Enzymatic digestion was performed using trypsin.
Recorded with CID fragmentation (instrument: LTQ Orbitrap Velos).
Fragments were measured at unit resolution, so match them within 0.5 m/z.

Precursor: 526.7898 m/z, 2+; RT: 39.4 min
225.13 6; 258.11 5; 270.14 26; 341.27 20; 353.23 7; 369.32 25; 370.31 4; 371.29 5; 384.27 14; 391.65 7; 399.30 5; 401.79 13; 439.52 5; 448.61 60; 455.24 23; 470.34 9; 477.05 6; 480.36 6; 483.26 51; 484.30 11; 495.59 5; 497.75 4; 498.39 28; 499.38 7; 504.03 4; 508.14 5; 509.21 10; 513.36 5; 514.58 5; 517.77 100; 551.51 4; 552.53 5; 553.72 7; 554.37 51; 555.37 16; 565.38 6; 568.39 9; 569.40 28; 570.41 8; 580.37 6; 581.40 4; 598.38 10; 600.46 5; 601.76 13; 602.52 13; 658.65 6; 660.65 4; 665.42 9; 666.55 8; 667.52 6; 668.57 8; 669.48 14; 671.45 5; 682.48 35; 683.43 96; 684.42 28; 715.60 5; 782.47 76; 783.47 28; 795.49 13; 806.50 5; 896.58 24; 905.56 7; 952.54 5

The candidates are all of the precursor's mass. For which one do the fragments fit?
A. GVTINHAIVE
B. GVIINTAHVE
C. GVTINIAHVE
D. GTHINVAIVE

C, which is GVTINIAHVE.

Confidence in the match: 0.99
Ion assignments: 258.11 b3, 353.23 b4-H2O, 371.29 b4, 384.27 y3, 448.61 y8++, 455.24 y4, 498.39 y9++, 517.77 precursor-H2O++, 568.39 y5, 580.37 b6-H2O, 598.38 b6, 665.42 y6-NH3, 669.48 b7, 682.48 y6, 795.49 y7, 806.50 b8, 896.58 y8, 905.56 b9